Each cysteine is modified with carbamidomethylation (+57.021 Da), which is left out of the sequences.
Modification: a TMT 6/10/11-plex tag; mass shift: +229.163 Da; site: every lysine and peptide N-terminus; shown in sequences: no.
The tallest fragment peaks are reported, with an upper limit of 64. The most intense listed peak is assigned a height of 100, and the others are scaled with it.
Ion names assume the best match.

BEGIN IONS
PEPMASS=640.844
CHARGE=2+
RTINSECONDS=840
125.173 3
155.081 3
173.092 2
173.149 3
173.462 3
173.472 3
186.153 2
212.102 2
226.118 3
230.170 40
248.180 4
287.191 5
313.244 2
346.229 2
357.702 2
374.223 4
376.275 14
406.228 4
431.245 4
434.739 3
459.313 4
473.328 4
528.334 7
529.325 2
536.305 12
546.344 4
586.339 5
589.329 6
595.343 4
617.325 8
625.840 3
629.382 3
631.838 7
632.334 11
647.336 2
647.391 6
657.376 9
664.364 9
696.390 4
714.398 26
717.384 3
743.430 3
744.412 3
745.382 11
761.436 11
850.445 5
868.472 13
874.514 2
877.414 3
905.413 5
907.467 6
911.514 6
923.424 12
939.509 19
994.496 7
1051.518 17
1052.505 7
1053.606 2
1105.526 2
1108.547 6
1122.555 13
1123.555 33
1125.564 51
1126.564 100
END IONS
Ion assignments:
y1: 376.275
y2: 536.305
y3: 664.364
y4: 850.445
y5: 907.467
y6: 994.496
b1: 287.191
b2: 374.223
b3: 431.245
b4: 617.325
b5: 745.382
b6: 905.413
y3-NH3: 647.336
a2: 346.229
a4: 589.329
a5: 717.384
a6: 877.414
parent-H2O 2+: 631.838
parent-NH3 2+: 632.334
cleaved tag: 230.170
ID: GSGWQCK [0.99]
Mods: only the fixed ones; Monoisotopic mass: 1279.6749 Da; Backbone bonds with an ion: 6 of 6; Residues the ladder does not order: none

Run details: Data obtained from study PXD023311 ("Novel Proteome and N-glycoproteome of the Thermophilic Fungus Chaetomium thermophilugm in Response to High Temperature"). Source species: Thermochaetoides thermophila. Recorded for this sample: strain: CGMCC 3.17990; material: mycelium; medium: CCM medium; time: 3 days growth; temperature: 30, 50 and 55 °C mixed in one TMT set; fraction: 15. The protease used was trypsin. Mass spectrometer: Q Exactive Plus. Fragmentation method: HCD.